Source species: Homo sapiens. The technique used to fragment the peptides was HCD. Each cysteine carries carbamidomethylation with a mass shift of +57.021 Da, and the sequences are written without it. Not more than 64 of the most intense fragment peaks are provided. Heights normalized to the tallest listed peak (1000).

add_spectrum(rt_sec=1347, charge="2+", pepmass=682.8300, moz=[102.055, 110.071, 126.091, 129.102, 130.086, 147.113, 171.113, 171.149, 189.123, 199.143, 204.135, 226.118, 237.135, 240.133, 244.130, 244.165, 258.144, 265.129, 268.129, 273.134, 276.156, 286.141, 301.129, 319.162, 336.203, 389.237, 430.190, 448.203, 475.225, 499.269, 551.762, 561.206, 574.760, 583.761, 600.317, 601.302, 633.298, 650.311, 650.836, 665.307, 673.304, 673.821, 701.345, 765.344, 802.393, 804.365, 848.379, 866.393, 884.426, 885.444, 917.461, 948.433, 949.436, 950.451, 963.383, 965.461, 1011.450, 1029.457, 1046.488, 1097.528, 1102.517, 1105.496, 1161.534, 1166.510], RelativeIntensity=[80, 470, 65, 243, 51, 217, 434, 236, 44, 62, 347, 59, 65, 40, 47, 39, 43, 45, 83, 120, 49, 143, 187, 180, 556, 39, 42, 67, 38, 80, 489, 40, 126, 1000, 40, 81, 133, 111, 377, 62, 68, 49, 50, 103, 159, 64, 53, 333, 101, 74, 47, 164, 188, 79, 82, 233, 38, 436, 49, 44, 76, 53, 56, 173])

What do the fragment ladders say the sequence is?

The neutral mass is 1363.645 Da for the 2+ precursor at m/z 682.8300.

y ladder from the C-terminus, baseline water + proton = 19.018:
y1 147.113: +128.095 = K
y2 204.135: +57.022 = G
y3 319.162: +115.027 = D
y4 448.203: +129.041 = E
y(n) 765.344: +317.141 = a gap, not read here
y(n) 866.393: +101.049 = T
y(n) 1029.457: +163.064 = Y
y(n) 1166.510: +137.053 = H
Interval from the last y ion to the full peptide (MH+): 198.14 = perhaps V + V

Beginning at a proton (1.007), read the b ions from the N-terminus:
b2 199.143: +198.136 = perhaps V + V
b3 336.203: +137.060 = H
b4 499.269: +163.066 = Y
b5 600.317: +101.048 = T
b7 804.365: +204.048 = a gap (could be G + M(+15.99), in either order)
b8 917.461: +113.096 = L/I
b9 1046.488: +129.027 = E
b10 1161.534: +115.046 = D
Last b -> MH+ - H2O (whole peptide): 185.11 = a gap (could be G + K, in either order)

Reading, N- to C-terminus: <198.136>HYT<204.048>LEDGK (unresolved stretches are given as masses). I and L are not distinguished.

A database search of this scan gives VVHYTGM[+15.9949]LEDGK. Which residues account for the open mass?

- VV: calculated 198.137, observed 198.136
- GM[+15.9949]: calculated 204.057, observed 204.048
Whole peptide: calculated 1363.644 Da, measured 1363.645.

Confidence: 99%
Peak assignments:
583.761	y10++
336.203	b3+
551.762	y10-CH4SO++
110.071	H immonium
1029.457	y9+
204.135	y2+
866.393	y8+
129.102	y1-H2O+
171.149	a2+
965.461	y9-CH4SO+
147.113	y1+
301.129	internal-HY
319.162	y3+
1166.510	y10+
802.393	y8-CH4SO+
633.298	y11++
574.760	y10-H2O++
273.134	internal-HY-CO
765.344	y7+
102.055	E immonium
499.269	b4+
1102.517	y10-CH4SO+
448.203	y4+
237.135	internal-VH
804.365	b7+
199.143	b2+
1161.534	b10+
848.379	y8-H2O+
130.086	y1-NH3+
701.345	y7-CH4SO+
1046.488	b9+
673.821	prec-H2O++
917.461	b8+
1097.528	b10-CH4SO+
430.190	y4-H2O+
600.317	b5+
1011.450	y9-H2O+